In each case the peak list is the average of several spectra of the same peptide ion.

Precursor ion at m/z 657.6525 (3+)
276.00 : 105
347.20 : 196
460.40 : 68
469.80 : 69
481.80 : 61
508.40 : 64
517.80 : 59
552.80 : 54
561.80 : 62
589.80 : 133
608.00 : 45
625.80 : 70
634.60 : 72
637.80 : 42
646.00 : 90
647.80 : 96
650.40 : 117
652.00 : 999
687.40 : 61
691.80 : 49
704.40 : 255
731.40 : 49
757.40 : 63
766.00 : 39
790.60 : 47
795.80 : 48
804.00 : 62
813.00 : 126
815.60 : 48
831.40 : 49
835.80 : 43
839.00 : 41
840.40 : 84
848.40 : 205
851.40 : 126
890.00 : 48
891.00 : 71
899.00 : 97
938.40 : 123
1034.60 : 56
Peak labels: y2 (276.00), y3 (347.20), y4 (460.40), y6 (704.40), y7 (851.40), y8 (938.40), y8²⁺ (469.80), b7²⁺ (481.80), b11²⁺ (691.80), b13²⁺ (813.00), b15²⁺ (899.00), y6-NH3 (687.40), b14²⁺ or y14²⁺ (848.40), parent-H2O³⁺ (652.00)
Best hit: YLC[Carbamidomethyl]HQLFASFDELATR (confidence 99%)
Elemental formula: C89H131N23O26S
Monoisotopic mass: 1969.9356 Da
Intensity explained: 61%
Order not shown by the fragments: Y1-F7

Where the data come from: This sample is of Danio rerio origin. Acquired with CID fragmentation. Low-resolution MS/MS; allow 0.5 m/z on fragment masses.